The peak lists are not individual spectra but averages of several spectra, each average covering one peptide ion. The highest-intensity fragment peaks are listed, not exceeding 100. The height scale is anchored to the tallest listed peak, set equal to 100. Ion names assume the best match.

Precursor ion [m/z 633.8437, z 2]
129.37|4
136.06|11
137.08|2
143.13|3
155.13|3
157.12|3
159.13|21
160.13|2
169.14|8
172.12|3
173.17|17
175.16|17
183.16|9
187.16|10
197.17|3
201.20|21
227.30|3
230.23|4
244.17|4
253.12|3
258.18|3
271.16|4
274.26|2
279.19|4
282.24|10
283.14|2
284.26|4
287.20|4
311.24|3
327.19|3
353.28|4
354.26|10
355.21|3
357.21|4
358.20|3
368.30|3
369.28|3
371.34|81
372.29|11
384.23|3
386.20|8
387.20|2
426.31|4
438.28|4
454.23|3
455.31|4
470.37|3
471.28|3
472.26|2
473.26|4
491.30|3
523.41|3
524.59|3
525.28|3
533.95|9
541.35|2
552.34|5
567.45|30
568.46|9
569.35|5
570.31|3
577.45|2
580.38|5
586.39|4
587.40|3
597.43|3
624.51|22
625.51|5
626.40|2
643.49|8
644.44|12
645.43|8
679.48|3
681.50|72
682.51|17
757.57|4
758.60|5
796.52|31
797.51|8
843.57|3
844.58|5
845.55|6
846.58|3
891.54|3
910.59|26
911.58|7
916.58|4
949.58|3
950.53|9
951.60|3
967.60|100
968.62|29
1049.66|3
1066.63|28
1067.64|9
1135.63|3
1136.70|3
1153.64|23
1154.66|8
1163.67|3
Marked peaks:
- 175.16: y1 +R
- 274.26: y2 +V
- 371.34: y3 +P
- 470.37: y4 +V
- 567.45: y5 +P
- 624.51: y6 +G
- 681.50: y7 +G
- 796.52: y8 +D
- 910.59: y9 +N
- 967.60: y10 +G
- 1066.63: y11 +V
- 533.95: y11²⁺
- 1153.64: y12 +S
- 201.20: b2 +IS
- 357.21: b4 +VG
- 586.39: b6 +ND
- 643.49: b7 +G
- 797.51: b9 +GP
- 353.28: y3-H2O
- 354.26: y3-NH3
- 949.58: y10-H2O
- 950.53: y10-NH3
- 1049.66: y11-NH3
- 1135.63: y12-H2O
- 1136.70: y12-NH3
- 183.16: b2-H2O
- 282.24: b3-H2O
- 454.23: b5-NH3
- 173.17: a2
- 355.21: y3-NH3 iso1
- 372.29: y3 iso1
- 568.46: y5 iso1
- 625.51: y6 iso1
- 682.51: y7 iso1
- 911.58: y9 iso1
- 951.60: y10-NH3 iso1
- 968.62: y10 iso1
- 1067.64: y11 iso1
- 1154.66: y12 iso1
Best candidate: ISVGNDGGPVPVR
Probability: 0.99
Modified residues: none
Formula: C54H91N17O18
Backbone bonds with an ion: 12 of 12
Residues whose order the peaks leave open: none

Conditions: The sample is from Zea mays. How were the ions fragmented? By HCD. Fragment masses are of low resolution, good to about 0.5 m/z.